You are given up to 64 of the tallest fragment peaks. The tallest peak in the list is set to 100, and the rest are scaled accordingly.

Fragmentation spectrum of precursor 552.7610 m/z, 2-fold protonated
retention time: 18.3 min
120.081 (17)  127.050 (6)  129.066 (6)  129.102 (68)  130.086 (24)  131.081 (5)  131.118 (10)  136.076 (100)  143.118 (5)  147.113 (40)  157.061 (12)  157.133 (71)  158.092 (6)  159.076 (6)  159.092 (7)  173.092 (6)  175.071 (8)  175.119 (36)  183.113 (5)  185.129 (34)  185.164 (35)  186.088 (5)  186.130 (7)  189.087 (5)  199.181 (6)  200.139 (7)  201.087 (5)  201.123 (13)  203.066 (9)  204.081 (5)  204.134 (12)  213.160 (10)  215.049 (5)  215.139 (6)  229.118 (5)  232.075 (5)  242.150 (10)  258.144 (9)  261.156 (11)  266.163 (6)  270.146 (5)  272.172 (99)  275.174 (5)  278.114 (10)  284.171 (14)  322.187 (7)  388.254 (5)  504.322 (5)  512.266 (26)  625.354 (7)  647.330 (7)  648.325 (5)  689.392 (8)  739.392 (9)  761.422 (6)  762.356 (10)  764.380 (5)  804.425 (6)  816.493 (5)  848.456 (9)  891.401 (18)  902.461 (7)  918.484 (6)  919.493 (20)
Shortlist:
1) SDYNLPMHK (prob. 99%)
Mods: none
Calculated mass: 1103.5070 Da
Cleavages seen: 6 of 8
Precursor neutral mass: 1103.507 Da
Interpreted peaks: {"129.102": "y1-H2O", "130.086": "y1-NH3", "136.076": "imm(Y)", "147.113": "y1", "175.071": "a2", "203.066": "b2", "266.163": "y2-H2O", "284.171": "y2", "512.266": "y4", "625.354": "y5", "739.392": "y6", "902.461": "y7"}

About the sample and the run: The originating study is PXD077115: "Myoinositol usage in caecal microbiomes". Sample origin: Gallus gallus. Sample details: material: enrichment culture cell pellet from caecal digesta; treatment: 13C-labelled myo-inositol, 1 mM; dose: 1 mM; time: 8 hour incubation; medium: anaerobic minimal medium, 39 °C. Protease used: trypsin. Run on Q Exactive HF, fragmented with HCD.